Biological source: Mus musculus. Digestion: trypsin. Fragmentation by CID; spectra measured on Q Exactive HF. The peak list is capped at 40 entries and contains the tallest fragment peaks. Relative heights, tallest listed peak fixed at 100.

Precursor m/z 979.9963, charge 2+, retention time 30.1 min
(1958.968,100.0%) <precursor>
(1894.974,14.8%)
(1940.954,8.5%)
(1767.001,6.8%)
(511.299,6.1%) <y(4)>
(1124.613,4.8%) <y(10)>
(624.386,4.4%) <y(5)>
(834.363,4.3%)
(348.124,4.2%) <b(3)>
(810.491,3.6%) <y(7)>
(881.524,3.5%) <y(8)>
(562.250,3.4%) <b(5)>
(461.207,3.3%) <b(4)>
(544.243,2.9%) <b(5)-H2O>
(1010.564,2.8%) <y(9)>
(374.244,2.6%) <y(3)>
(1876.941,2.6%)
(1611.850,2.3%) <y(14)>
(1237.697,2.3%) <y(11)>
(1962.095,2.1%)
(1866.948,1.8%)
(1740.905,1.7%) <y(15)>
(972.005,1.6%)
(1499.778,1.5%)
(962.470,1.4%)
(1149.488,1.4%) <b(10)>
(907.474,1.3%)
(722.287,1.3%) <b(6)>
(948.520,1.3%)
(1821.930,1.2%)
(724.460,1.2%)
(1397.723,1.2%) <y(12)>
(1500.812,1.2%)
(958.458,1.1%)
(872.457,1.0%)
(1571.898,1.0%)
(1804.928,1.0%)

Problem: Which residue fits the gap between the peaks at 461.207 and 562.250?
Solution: A residue mass of 101.048, that of threonine (T), matches the observed gap of 101.043.

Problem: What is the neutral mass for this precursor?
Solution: By the relation M = (m/z − 1.00728) × 2, M is 1957.978 Da.

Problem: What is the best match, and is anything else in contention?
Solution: M[+15.9949]AELTC[+57.0215]LNEASVLHNLK
Confidence: 99%

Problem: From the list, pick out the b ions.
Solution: b3, b4, b5, b6 and b10.

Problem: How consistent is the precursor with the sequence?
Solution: Using the theoretical m/z of 979.9873, one obtains an error of +9.1 ppm.

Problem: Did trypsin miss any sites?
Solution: There are none.

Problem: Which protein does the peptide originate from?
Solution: Myosin-10 (Myh10, Q61879), residues 90 to 106; the same sequence is also encoded elsewhere (other genes: 1).